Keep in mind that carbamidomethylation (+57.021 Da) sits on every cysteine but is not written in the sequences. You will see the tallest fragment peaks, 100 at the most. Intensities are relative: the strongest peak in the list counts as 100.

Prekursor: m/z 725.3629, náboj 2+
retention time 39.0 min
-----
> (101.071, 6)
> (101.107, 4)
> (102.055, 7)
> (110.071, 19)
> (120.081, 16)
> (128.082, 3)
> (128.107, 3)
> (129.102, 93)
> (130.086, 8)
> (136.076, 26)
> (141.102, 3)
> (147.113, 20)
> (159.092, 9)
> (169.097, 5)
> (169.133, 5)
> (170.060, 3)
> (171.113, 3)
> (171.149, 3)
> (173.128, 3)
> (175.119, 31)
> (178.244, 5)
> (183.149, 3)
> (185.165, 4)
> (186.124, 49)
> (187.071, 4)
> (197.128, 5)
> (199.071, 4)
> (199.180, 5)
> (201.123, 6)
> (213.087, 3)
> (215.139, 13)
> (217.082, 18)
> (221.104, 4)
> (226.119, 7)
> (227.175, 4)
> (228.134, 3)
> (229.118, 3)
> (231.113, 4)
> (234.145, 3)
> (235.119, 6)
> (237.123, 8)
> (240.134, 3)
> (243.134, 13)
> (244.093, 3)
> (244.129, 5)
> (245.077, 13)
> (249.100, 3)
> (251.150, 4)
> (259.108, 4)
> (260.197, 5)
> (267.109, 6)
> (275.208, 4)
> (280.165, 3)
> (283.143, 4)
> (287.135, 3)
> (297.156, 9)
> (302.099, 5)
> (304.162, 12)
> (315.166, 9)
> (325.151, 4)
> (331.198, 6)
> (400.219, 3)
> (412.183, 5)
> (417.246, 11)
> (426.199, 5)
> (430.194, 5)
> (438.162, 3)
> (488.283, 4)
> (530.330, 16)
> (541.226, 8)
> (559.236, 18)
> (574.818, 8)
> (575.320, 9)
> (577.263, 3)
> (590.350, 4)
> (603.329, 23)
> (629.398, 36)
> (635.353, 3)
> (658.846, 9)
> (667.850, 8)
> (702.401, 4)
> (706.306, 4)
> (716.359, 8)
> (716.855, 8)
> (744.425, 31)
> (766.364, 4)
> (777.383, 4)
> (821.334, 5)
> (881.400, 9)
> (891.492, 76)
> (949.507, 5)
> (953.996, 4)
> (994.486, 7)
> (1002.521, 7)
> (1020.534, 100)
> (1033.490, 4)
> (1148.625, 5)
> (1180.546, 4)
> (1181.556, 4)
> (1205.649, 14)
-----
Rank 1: DEGKEFDVLIER, 99%
Modified residues: none
Calculated mass: 1448.7147 Da
Matched intensity: 61%
Bonds covered: 11 of 11
From protein: tRNA-2-methylthio-N(6)-dimethylallyladenosine synthase (miaB, A0A2D3LI31)
Position in protein: 403-414
Taxon: Prevotella intermedia
Ion assignments: 101.107 [immonium K], 102.055 [immonium E], 120.081 [immonium F], 175.119 [y1], 186.124 [int. GK], 187.071 [int. EG], 199.180 [int. LI-CO], 215.139 [int. IE-CO], 217.082 [a2], 227.175 [int. LI], 243.134 [int. IE], 245.077 [b2], 287.135 [y2-NH3], 297.156 [int. EGK-H2O], 302.099 [b3], 304.162 [y2], 315.166 [int. EGK], 400.219 [y3-NH3], 412.183 [b4-H2O], 417.246 [y3], 430.194 [b4], 530.330 [y4], 541.226 [b5-H2O], 559.236 [b5], 574.818 [y9²⁺], 575.320 [y9²⁺ iso1], 603.329 [y10²⁺], 629.398 [y5], 658.846 [y11-H2O²⁺], 667.850 [y11²⁺], 706.306 [b6], 716.359 [prec-H2O²⁺], 716.855 [prec-NH3²⁺], 744.425 [y6], 821.334 [b7], 891.492 [y7], 1002.521 [y8-H2O], 1020.534 [y8], 1033.490 [b9], 1148.625 [y9], 1205.649 [y10]

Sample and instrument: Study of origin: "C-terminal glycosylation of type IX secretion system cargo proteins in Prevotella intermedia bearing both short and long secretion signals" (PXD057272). The sample was prepared from Prevotella intermedia ATCC 25611 = DSM 20706. Sample details: strain: ATCC 25611; medium: brain-heart infusion and tryptic soy broth with hemin, vitamin K and cysteine; time: 24 h growth. Protease used: trypsin. Instrument of acquisition: Orbitrap Fusion Lumos.